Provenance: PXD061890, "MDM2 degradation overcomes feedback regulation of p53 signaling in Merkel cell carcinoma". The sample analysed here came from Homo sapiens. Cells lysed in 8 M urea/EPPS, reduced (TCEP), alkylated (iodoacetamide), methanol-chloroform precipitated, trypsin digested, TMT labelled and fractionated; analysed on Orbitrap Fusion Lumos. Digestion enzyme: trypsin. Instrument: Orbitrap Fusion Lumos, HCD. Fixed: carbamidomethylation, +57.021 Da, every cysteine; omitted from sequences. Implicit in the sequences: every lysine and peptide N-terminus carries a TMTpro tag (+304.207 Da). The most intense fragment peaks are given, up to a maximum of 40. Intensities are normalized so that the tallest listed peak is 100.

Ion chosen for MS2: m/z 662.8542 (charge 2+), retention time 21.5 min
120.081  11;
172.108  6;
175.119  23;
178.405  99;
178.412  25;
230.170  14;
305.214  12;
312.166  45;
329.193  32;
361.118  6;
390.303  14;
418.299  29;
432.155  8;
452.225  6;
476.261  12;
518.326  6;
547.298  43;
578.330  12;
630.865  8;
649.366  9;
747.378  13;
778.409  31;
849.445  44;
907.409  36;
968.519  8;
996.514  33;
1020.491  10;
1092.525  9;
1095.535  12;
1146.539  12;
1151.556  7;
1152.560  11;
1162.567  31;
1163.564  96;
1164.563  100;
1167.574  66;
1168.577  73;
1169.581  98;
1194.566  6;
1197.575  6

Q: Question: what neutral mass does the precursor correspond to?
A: In daltons, 1323.694, from (m/z − 1.00728) × 2.

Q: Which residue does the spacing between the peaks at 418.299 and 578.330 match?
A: The separation is 160.031, consistent with cysteine (C) with carbamidomethylation at residue mass 160.031.

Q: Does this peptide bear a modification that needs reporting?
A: Nope.

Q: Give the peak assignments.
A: 175.12: y1, 329.19: y3, 476.26: y4, 547.30: y5, 747.38: y7, 907.41: y8, 418.30: b1, 578.33: b2, 649.37: b3, 778.41: b4, 849.45: b5, 996.51: b6, 312.17: y3-NH3, 390.30: a1, 968.52: a6, 361.12: CAE internal, 432.16: CAEA internal, 120.08: imm F, 305.21: tag ion

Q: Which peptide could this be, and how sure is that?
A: ICAEAFPGR (very high, 99%)

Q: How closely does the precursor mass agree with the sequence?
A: The calculated m/z equals 662.8538; accordingly, the error equals +0.6 ppm.